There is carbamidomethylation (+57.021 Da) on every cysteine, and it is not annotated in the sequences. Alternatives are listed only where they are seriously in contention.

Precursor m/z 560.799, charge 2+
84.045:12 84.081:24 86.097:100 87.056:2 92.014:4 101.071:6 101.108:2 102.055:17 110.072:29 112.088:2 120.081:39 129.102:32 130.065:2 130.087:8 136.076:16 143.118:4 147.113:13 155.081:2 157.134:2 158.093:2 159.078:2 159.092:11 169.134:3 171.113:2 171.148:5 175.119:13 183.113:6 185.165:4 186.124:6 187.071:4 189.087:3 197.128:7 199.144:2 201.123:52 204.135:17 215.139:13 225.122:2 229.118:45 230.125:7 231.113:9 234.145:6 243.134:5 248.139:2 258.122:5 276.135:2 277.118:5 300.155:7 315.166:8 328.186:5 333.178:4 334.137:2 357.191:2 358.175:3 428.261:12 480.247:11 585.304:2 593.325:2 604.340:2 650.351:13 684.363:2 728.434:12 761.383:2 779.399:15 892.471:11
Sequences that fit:
* VEIEGLFEGK - 99%
Formula: C51H81N11O17 | Share of listed intensity explained: 71% | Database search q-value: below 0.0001 | Protein match: Uncharacterized protein (PANT1444_LOCUS8548, A0A7S0EII7) | Stretches of unproven order: V1-E2
Peak assignments: y1+ 147.113, y2+ 204.135, y3+ 333.178, y4+ 480.247, y5+ 593.325, y6+ 650.351, y7+ 779.399, y8+ 892.471, b2+ 229.118, y1-H2O+ 129.102, y1-NH3+ 130.087, y2-H2O+ 186.124, y3-H2O+ 315.166, y7-H2O+ 761.383, a2+ 201.123, internal GL-CO 143.118, internal EG-CO 159.078, internal GL 171.113, internal EG 187.071, internal EI-CO 215.139, internal EI-H2O 225.122, internal EI 243.134, internal FE 277.118, internal IEG 300.155, internal FEG 334.137, imm. E-H2O 84.045, imm. K-NH3 84.081, imm. L/I 86.097, imm. K 101.108, imm. E 102.055, imm. F 120.081

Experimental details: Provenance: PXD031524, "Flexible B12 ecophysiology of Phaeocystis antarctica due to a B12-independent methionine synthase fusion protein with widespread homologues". Organism of origin: Phaeocystis antarctica. Cleavage enzyme: trypsin. The mass spectrometer used for acquisition was Q Exactive.